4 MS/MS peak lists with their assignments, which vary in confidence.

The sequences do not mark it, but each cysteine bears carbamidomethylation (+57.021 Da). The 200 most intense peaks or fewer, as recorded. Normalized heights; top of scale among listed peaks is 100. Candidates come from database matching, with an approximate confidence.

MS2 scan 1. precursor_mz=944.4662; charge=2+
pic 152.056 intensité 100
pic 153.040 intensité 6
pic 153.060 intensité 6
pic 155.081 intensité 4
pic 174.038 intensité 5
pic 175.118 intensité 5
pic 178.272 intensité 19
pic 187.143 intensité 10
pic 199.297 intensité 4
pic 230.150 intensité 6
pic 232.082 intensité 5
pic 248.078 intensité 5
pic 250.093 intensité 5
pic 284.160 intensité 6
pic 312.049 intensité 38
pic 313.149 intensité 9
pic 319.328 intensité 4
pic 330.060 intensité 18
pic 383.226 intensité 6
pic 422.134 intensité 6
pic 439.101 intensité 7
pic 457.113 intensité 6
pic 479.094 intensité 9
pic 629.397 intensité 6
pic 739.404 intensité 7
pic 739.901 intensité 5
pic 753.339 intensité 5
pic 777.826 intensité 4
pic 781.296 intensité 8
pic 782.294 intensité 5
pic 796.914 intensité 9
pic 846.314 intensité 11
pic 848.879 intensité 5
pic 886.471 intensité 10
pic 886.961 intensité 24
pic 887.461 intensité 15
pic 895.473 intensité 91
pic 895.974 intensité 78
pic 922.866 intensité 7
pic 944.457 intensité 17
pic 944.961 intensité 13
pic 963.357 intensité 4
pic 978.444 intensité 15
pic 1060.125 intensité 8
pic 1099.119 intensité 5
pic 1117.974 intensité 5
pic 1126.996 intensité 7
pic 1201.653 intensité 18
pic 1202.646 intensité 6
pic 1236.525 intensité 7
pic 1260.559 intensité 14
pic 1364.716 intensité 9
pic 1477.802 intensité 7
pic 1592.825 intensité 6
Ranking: none found

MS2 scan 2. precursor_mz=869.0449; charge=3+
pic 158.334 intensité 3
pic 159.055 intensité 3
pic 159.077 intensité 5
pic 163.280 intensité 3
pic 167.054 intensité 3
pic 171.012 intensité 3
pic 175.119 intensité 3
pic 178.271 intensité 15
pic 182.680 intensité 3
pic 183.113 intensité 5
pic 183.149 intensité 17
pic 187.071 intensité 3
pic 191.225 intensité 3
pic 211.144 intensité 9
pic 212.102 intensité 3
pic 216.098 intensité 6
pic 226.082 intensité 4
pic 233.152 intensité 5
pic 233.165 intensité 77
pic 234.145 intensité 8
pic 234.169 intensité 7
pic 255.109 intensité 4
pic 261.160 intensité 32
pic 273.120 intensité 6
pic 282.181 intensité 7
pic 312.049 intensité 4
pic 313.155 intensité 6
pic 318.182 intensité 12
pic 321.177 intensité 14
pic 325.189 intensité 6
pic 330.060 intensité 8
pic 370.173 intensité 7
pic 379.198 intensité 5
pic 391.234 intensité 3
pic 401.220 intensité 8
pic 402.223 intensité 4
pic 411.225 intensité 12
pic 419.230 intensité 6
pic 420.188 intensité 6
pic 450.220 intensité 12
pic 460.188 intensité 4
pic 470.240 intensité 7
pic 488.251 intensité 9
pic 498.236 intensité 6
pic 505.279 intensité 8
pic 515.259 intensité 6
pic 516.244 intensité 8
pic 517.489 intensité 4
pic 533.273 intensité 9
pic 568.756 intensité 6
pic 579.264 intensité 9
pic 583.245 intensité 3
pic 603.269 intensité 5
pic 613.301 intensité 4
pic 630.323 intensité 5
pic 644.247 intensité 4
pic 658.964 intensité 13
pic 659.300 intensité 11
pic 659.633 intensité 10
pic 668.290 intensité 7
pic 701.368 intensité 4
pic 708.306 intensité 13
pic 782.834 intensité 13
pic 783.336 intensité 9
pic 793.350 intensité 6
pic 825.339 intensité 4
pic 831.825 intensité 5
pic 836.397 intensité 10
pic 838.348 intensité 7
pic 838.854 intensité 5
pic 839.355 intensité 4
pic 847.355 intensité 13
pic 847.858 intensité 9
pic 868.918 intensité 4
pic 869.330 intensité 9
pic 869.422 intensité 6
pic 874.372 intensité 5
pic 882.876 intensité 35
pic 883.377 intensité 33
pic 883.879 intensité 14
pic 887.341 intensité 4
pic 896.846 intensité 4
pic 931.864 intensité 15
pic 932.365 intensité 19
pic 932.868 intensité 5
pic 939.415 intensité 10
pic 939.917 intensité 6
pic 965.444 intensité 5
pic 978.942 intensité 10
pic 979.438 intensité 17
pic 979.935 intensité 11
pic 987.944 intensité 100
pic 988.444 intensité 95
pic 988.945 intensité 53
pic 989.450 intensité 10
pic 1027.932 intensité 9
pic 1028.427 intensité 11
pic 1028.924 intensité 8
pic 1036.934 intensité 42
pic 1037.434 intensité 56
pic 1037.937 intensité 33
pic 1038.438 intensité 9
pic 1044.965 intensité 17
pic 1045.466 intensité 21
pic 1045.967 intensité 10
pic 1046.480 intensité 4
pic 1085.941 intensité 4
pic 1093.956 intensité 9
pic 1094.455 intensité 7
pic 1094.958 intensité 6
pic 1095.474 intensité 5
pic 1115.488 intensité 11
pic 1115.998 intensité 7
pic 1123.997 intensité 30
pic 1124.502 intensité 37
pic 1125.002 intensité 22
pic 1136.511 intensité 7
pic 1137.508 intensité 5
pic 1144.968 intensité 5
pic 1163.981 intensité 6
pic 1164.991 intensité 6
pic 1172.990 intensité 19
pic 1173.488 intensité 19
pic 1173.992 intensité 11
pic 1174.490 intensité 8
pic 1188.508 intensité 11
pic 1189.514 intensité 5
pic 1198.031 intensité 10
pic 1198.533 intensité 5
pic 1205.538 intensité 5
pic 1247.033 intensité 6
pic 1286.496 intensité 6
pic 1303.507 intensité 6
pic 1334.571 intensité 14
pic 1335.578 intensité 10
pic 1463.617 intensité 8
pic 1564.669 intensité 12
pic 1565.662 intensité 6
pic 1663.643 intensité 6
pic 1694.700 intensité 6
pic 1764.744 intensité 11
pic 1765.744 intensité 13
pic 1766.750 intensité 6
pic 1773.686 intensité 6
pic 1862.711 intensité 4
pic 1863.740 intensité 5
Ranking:
- LFGTNPIAETEES[Phospho]GNEKEEESSK [0.99]
Ions assigned: 234.145 -> y2 | 321.177 -> y3 | 450.220 -> y4 | 579.264 -> y5 | 708.306 -> y6 | 836.397 -> y7 | 965.444 -> y8 | 1136.511 -> y10 | 568.756 -> y10^2+ | 1303.507 -> y11 | 831.825 -> y14^2+ | 1862.711 -> y16 | 931.864 -> y16^2+ | 1036.934 -> y18^2+ | 1093.956 -> y19^2+ | 1172.990 -> y21^2+ | 261.160 -> b2 | 318.182 -> b3 | 419.230 -> b4 | 533.273 -> b5 | 630.323 -> b6 | 1205.538 -> y11-98 | 603.269 -> y11-98^2+ | 1334.571 -> y12-98 | 1463.617 -> y13-98 | 1564.669 -> y14-98 | 782.834 -> y14-98^2+ | 1773.686 -> y15-18 | 847.355 -> y15-98^2+ | 887.341 -> y15-18^2+ | 1764.744 -> y16-98 | 882.876 -> y16-98^2+ | 939.415 -> y17-98^2+ | 987.944 -> y18-98^2+ | 1027.932 -> y18-18^2+ | 1044.965 -> y19-98^2+ | 1123.997 -> y21-98^2+ | 1163.981 -> y21-18^2+ | 401.220 -> b4-18 | 515.259 -> b5-18 | 516.244 -> b5-17 | 613.301 -> b6-17 | 233.165 -> a2 | 391.234 -> a4 | 505.279 -> a5 | 159.077 -> int(GT) | 183.149 -> int(PI-28) | 211.144 -> int(PI) | 212.102 -> int(NP) | 216.098 -> int(TN) | 255.109 -> int(GTN-18) | 273.120 -> int(GTN) | 282.181 -> int(PIA) | 313.155 -> int(TNP) | 325.189 -> int(NPI) | 370.173 -> int(GTNP) | 411.225 -> int(PIAE) | 420.188 -> int(FGTN) | 234.169 -> a2 M+1 | 402.223 -> b4-18 M+1 | 783.336 -> y14-98^2+ M+1 | 847.858 -> y15-98^2+ M+1 | 883.377 -> y16-98^2+ M+1 | 883.879 -> y16-98^2+ M+2 | 932.365 -> y16^2+ M+1 | 932.868 -> y16^2+ M+2 | 939.917 -> y17-98^2+ M+1 | 988.444 -> y18-98^2+ M+1 | 988.945 -> y18-98^2+ M+2 | 989.450 -> y18-98^2+ M+3 | 1028.427 -> y18-18^2+ M+1 | 1028.924 -> y18-18^2+ M+2 | 1037.434 -> y18^2+ M+1 | 1037.937 -> y18^2+ M+2 | 1038.438 -> y18^2+ M+3 | 1045.466 -> y19-98^2+ M+1 | 1045.967 -> y19-98^2+ M+2 | 1046.480 -> y19-98^2+ M+3 | 1094.455 -> y19^2+ M+1 | 1094.958 -> y19^2+ M+2 | 1095.474 -> y19^2+ M+3 | 1124.502 -> y21-98^2+ M+1 | 1125.002 -> y21-98^2+ M+2 | 1137.508 -> y10 M+1 | 1173.488 -> y21^2+ M+1 | 1173.992 -> y21^2+ M+2 | 1174.490 -> y21^2+ M+3 | 1335.578 -> y12-98 M+1 | 1565.662 -> y14-98 M+1 | 1765.744 -> y16-98 M+1 | 1766.750 -> y16-98 M+2 | 1863.740 -> y16 M+1

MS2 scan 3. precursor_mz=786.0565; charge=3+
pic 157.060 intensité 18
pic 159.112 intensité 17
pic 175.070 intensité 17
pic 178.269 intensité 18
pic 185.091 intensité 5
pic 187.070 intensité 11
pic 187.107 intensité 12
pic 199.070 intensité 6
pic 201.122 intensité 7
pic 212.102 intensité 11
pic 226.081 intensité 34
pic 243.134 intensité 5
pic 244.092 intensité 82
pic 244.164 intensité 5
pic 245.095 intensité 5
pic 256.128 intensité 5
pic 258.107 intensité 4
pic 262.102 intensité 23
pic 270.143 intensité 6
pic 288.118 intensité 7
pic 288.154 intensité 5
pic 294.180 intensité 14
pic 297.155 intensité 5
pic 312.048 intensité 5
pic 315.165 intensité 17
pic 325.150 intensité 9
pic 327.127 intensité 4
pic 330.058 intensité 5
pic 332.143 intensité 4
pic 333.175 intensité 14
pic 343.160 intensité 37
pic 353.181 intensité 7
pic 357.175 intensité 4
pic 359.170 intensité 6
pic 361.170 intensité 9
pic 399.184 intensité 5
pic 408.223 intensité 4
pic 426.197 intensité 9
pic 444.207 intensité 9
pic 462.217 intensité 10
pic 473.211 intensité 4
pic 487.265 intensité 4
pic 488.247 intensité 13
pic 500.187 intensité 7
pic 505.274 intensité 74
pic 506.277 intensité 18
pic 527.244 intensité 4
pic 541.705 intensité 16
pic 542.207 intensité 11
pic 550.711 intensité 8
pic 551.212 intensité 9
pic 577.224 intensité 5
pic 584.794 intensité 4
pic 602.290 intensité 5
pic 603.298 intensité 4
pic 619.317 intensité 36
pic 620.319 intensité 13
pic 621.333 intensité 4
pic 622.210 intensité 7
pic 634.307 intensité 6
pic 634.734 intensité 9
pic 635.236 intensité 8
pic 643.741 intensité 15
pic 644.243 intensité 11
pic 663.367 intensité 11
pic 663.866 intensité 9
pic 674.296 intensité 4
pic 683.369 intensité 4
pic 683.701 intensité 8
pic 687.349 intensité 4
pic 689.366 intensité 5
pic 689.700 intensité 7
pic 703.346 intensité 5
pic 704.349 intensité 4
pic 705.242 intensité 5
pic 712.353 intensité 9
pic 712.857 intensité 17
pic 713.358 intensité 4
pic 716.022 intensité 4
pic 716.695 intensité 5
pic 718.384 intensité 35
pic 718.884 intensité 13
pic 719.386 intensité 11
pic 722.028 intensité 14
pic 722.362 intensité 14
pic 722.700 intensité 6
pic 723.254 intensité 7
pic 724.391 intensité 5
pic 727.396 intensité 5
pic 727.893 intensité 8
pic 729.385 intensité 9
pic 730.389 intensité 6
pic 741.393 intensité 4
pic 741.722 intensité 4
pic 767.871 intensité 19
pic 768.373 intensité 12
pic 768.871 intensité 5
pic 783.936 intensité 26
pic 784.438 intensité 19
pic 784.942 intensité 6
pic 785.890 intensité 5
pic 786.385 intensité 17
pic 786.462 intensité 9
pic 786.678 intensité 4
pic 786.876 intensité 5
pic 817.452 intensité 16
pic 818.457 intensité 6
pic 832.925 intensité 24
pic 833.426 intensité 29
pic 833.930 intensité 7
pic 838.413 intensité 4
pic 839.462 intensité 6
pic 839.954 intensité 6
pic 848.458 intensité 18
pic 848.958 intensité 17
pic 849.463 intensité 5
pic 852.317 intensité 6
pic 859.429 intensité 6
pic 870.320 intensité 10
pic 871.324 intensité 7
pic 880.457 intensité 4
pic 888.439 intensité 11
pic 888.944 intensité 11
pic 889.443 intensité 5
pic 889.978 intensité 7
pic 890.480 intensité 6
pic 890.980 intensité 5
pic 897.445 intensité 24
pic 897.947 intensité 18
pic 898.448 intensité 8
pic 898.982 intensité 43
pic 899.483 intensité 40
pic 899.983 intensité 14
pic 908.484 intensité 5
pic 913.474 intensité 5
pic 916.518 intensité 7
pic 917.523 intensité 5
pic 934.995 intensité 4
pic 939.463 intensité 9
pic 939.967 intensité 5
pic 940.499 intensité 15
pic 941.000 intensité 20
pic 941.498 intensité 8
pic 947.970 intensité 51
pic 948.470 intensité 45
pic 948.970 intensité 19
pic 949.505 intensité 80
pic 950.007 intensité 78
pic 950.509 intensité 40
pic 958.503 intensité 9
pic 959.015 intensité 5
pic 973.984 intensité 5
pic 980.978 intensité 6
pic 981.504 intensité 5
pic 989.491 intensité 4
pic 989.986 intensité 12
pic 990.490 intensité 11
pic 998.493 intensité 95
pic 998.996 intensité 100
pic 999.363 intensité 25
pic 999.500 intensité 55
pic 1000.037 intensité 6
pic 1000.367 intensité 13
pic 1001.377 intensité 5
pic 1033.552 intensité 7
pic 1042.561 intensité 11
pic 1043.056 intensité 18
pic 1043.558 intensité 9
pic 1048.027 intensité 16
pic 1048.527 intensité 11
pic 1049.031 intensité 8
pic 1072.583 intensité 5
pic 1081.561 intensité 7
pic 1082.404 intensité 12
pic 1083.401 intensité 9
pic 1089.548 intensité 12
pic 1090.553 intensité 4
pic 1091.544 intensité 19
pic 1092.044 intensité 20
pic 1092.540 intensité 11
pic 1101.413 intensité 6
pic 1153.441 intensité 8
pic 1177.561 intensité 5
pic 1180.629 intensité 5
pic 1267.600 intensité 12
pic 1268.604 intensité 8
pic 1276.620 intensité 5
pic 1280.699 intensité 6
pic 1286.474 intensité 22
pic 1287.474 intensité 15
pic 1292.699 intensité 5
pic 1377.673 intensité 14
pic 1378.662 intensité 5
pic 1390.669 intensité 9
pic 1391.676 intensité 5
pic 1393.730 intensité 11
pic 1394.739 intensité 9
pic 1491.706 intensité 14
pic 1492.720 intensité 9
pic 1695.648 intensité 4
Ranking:
- SSSVTTELQRPSS[Phospho]VVVNPNFK [0.65]
- SSSVTTELQRPS[Phospho]SVVVNPNFK [0.35]
The fragments leave the site open.
Ions assigned under the best match: 294.180 -> y2 | 408.223 -> y3 | 505.274 -> y4 | 619.317 -> y5 | 718.384 -> y6 | 817.452 -> y7 | 916.518 -> y8 | 1267.600 -> y11 | 634.307 -> y11^2+ | 712.353 -> y12^2+ | 832.925 -> y14^2+ | 897.445 -> y15^2+ | 947.970 -> y16^2+ | 998.493 -> y17^2+ | 1048.027 -> y18^2+ | 1091.544 -> y19^2+ | 175.070 -> b2 | 262.102 -> b3 | 361.170 -> b4 | 462.217 -> b5 | 1089.548 -> b10 | 487.265 -> y4-18 | 488.247 -> y4-17 | 602.290 -> y5-17 | 1072.583 -> y10-98 | 663.367 -> y12-98^2+ | 703.346 -> y12-18^2+ | 727.396 -> y13-98^2+ | 767.871 -> y13-17^2+ | 783.936 -> y14-98^2+ | 848.458 -> y15-98^2+ | 888.439 -> y15-18^2+ | 898.982 -> y16-98^2+ | 939.463 -> y16-17^2+ | 949.505 -> y17-98^2+ | 989.491 -> y17-18^2+ | 989.986 -> y17-17^2+ | 1042.561 -> y19-98^2+ | 157.060 -> b2-18 | 244.092 -> b3-18 | 343.160 -> b4-18 | 444.207 -> b5-18 | 674.296 -> b7-18 | 584.794 -> b11-18^2+ | 333.175 -> a4 | 159.112 -> int(SV-28) | 185.091 -> int(PS) | 187.107 -> int(SV) | 201.122 -> int(VT) | 212.102 -> int(NP) | 243.134 -> int(EL) | 270.143 -> int(SVT-18) | 288.154 -> int(SVT) | 332.143 -> int(TTE) | 359.170 -> int(PNF) | 473.211 -> int(NPNF) | 245.095 -> b3-18 M+1 | 506.277 -> y4 M+1 | 603.298 -> y5-17 M+1 | 620.319 -> y5 M+1 | 621.333 -> y5 M+2 | 663.866 -> y12-98^2+ M+1 | 719.386 -> y6 M+1 | 727.893 -> y13-98^2+ M+1 | 768.373 -> y13-17^2+ M+1 | 768.871 -> y13-17^2+ M+2 | 784.438 -> y14-98^2+ M+1 | 784.942 -> y14-98^2+ M+2 | 818.457 -> y7 M+1 | 833.426 -> y14^2+ M+1 | 833.930 -> y14^2+ M+2 | 848.958 -> y15-98^2+ M+1 | 849.463 -> y15-98^2+ M+2 | 888.944 -> y15-18^2+ M+1 | 889.443 -> y15-18^2+ M+2 | 897.947 -> y15^2+ M+1 | 898.448 -> y15^2+ M+2 | 899.483 -> y16-98^2+ M+1 | 899.983 -> y16-98^2+ M+2 | 917.523 -> y8 M+1 | 939.967 -> y16-17^2+ M+1 | 948.470 -> y16^2+ M+1 | 948.970 -> y16^2+ M+2 | 950.007 -> y17-98^2+ M+1 | 950.509 -> y17-98^2+ M+2 | 990.490 -> y17-17^2+ M+1 | 998.996 -> y17^2+ M+1 | 999.500 -> y17^2+ M+2 | 1043.056 -> y19-98^2+ M+1 | 1043.558 -> y19-98^2+ M+2 | 1048.527 -> y18^2+ M+1 | 1049.031 -> y18^2+ M+2 | 1090.553 -> b10 M+1 | 1092.044 -> y19^2+ M+1 | 1092.540 -> y19^2+ M+2 | 1268.604 -> y11 M+1

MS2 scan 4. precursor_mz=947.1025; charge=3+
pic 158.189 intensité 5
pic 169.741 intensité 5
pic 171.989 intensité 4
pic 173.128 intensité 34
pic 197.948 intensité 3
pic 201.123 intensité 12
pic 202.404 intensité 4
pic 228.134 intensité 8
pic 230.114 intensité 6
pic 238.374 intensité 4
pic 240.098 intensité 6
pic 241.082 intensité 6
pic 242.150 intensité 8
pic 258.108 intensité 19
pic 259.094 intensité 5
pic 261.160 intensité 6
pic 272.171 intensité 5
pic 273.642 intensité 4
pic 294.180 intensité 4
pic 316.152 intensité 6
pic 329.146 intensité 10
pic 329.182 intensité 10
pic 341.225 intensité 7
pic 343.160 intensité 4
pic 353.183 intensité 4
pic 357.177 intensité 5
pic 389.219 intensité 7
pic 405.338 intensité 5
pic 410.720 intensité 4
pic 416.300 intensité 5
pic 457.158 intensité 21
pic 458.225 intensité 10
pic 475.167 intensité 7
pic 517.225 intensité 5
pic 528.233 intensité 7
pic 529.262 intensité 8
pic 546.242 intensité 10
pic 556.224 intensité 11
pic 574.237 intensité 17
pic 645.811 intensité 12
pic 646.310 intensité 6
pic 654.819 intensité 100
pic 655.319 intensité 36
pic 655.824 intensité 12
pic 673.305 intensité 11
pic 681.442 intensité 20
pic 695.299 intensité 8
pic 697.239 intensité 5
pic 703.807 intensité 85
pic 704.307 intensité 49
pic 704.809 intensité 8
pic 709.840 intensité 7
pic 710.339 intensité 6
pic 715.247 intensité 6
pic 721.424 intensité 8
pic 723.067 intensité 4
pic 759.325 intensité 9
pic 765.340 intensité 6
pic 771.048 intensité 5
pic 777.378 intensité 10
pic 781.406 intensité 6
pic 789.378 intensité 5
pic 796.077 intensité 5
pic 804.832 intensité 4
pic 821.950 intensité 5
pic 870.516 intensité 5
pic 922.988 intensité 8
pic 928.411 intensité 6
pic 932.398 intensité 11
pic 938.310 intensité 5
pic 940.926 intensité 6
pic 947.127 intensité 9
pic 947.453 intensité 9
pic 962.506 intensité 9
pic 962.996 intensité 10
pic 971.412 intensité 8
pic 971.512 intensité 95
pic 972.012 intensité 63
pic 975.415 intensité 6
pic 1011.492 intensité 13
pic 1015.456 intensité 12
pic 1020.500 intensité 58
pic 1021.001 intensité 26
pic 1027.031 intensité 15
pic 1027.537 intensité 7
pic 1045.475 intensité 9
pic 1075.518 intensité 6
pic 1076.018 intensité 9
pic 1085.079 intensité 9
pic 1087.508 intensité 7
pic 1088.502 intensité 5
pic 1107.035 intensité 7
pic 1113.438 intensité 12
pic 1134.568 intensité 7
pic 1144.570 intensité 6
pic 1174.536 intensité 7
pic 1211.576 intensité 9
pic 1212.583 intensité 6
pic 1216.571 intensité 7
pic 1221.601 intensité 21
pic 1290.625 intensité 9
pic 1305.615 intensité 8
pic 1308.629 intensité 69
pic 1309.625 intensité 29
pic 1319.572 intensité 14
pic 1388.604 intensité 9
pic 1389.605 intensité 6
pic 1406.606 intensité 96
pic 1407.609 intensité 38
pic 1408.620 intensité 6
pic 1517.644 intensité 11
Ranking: no confident match

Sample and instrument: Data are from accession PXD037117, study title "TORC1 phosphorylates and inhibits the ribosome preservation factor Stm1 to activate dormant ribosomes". Species listed for the study: Saccharomyces cerevisiae and Homo sapiens. The mass spectrometer used for acquisition was Orbitrap Fusion Lumos.